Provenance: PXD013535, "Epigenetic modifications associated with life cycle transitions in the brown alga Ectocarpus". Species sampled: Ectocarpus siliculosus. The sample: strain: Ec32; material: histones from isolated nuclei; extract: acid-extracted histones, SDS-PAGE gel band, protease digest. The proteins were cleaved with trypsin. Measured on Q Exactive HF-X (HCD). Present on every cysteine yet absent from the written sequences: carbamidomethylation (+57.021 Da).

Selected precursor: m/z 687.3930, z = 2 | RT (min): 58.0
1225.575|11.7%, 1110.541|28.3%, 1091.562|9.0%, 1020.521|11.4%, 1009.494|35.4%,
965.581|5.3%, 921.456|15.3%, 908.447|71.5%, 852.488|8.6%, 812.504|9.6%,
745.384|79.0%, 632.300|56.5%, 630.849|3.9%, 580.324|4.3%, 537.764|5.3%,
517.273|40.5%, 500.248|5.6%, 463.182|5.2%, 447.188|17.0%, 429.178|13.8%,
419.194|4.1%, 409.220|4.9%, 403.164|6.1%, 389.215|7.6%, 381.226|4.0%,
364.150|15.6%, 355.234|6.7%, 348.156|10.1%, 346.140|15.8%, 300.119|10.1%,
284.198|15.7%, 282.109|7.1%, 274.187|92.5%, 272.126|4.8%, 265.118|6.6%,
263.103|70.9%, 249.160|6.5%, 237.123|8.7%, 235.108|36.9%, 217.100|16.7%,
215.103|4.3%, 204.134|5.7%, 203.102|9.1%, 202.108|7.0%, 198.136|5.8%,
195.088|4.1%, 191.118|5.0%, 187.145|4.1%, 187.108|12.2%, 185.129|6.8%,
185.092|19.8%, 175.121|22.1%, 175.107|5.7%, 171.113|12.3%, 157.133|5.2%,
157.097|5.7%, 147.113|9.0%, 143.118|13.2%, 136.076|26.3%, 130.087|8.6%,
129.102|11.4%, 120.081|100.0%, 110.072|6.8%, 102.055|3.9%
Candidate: ITGHLSGFLSTLK
ID confidence: 90%
Modified residues: none | Chemical formula: C63H104N16O18 | Mass error: -0.0 ppm | Backbone bonds with an ion: 5 of 12 | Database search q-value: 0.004 | Protein match: Argininosuccinate lyase (ASL, D8LTB1) | Neutral mass: 1372.771 Da | Order not shown by the fragments: G3-H4, S6-L12
Fragment annotation: y1 +K (147.113), y8 (852.488), y9 +L (965.581), y11 2+ +GH (580.324), y12 2+ +T (630.849), b4 (409.220), y1-H2O (129.102), y1-NH3 (130.087), a2 (187.145), a4 (381.226), imm. H (110.072), imm. F (120.081)
Further peaks fit a co-eluting peptide: FDTTYLDQDVR (2+), giving y1 (175.121), b2 (263.103), y2 (274.187), b3 (364.150), y3 (389.215), y4 (517.273), y5 (632.300), y6 (745.384), y7 (908.447), y8 (1009.494), y9 (1110.541), y10 (1225.575)